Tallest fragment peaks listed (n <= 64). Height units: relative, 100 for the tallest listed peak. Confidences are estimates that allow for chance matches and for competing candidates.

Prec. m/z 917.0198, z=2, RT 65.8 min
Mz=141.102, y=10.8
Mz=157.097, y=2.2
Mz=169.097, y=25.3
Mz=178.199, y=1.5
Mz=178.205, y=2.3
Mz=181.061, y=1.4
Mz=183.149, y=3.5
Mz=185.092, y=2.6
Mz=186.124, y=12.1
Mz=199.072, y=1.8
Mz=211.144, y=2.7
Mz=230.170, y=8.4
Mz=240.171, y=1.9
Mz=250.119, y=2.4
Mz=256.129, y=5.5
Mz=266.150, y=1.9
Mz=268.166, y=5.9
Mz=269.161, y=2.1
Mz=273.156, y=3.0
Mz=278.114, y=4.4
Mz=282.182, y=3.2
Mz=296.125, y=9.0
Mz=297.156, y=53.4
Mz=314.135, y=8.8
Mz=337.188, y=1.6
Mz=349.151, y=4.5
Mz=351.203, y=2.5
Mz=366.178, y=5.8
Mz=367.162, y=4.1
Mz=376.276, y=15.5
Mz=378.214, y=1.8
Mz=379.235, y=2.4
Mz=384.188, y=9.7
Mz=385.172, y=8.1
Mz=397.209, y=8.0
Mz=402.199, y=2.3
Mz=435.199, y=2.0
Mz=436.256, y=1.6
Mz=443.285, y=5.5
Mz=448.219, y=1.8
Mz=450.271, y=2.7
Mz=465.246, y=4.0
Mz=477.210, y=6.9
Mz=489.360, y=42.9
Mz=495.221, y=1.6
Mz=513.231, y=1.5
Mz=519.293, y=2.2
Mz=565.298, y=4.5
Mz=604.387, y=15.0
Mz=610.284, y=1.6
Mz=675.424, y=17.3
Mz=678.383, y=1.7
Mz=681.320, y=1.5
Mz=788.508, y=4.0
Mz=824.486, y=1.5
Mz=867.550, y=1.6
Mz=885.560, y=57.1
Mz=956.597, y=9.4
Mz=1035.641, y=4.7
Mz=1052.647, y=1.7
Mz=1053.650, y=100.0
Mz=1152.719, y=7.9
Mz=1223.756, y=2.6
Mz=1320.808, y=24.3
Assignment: [Acetyl]-SSPAQPAVPAPLADLK[TMT6plex]
Confidence: high, 99%
Molecular formula: C80[13C]4H138N19[15N]O25 | Monoisotopic mass: 1832.0247 Da | Precursor mass error: +0.2 ppm | Explained intensity: 87% | Bonds covered: 13 of 15 | Precursor neutral mass: 1832.025 Da
Fragment assignments:
Mz=141.102, y=10.8, id=internal PA-CO
Mz=157.097, y=2.2, id=internal SP-CO
Mz=169.097, y=25.3, id=internal PA
Mz=178.199, y=1.5, id=unknown
Mz=178.205, y=2.3, id=unknown
Mz=181.061, y=1.4, id=unknown
Mz=183.149, y=3.5, id=internal PL-CO
Mz=185.092, y=2.6, id=internal SP
Mz=186.124, y=12.1, id=unknown
Mz=199.072, y=1.8, id=b2-H2O
Mz=211.144, y=2.7, id=internal PL
Mz=230.170, y=8.4, id=intact tag
Mz=240.171, y=1.9, id=unknown
Mz=250.119, y=2.4, id=unknown
Mz=256.129, y=5.5, id=internal SPA
Mz=266.150, y=1.9, id=internal PAP
Mz=268.166, y=5.9, id=internal PAV
Mz=269.161, y=2.1, id=unknown
Mz=273.156, y=3.0, id=unknown
Mz=278.114, y=4.4, id=unknown
Mz=282.182, y=3.2, id=internal APL
Mz=296.125, y=9.0, id=b3-H2O
Mz=297.156, y=53.4, id=internal PAQ
Mz=314.135, y=8.8, id=b3
Mz=337.188, y=1.6, id=unknown
Mz=349.151, y=4.5, id=unknown
Mz=351.203, y=2.5, id=unknown
Mz=366.178, y=5.8, id=unknown
Mz=367.162, y=4.1, id=b4-H2O
Mz=376.276, y=15.5, id=y1
Mz=378.214, y=1.8, id=unknown
Mz=379.235, y=2.4, id=internal PAPL
Mz=384.188, y=9.7, id=internal SPAQ
Mz=385.172, y=8.1, id=b4
Mz=397.209, y=8.0, id=internal PLAD
Mz=402.199, y=2.3, id=unknown
Mz=435.199, y=2.0, id=unknown
Mz=436.256, y=1.6, id=internal PAVPA
Mz=443.285, y=5.5, id=unknown
Mz=448.219, y=1.8, id=unknown
Mz=450.271, y=2.7, id=internal PAPLA
Mz=465.246, y=4.0, id=internal PAQPA
Mz=477.210, y=6.9, id=unknown
Mz=489.360, y=42.9, id=y2
Mz=495.221, y=1.6, id=b5-H2O
Mz=513.231, y=1.5, id=b5
Mz=519.293, y=2.2, id=unknown
Mz=565.298, y=4.5, id=internal PAPLAD
Mz=604.387, y=15.0, id=y3
Mz=610.284, y=1.6, id=b6
Mz=675.424, y=17.3, id=y4
Mz=678.383, y=1.7, id=unknown
Mz=681.320, y=1.5, id=b7
Mz=788.508, y=4.0, id=y5
Mz=824.486, y=1.5, id=unknown
Mz=867.550, y=1.6, id=y6-H2O
Mz=885.560, y=57.1, id=y6
Mz=956.597, y=9.4, id=y7
Mz=1035.641, y=4.7, id=y8-H2O
Mz=1052.647, y=1.7, id=unknown
Mz=1053.650, y=100.0, id=y8
Mz=1152.719, y=7.9, id=y9
Mz=1223.756, y=2.6, id=y10
Mz=1320.808, y=24.3, id=y11

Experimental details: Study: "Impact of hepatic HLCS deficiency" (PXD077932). Sample origin: Mus musculus. Experimental condition: run type: fraction series; material: liver; genotype: Hlcs floxed; time: 24 h fasted; tmt mix: eGFP-injected control and iCre-injected Hlcs liver knockout; fraction: 13. Proteins were proteolysed with trypsin. The fragmentation method was HCD, and the measurements were made on Orbitrap Fusion Lumos.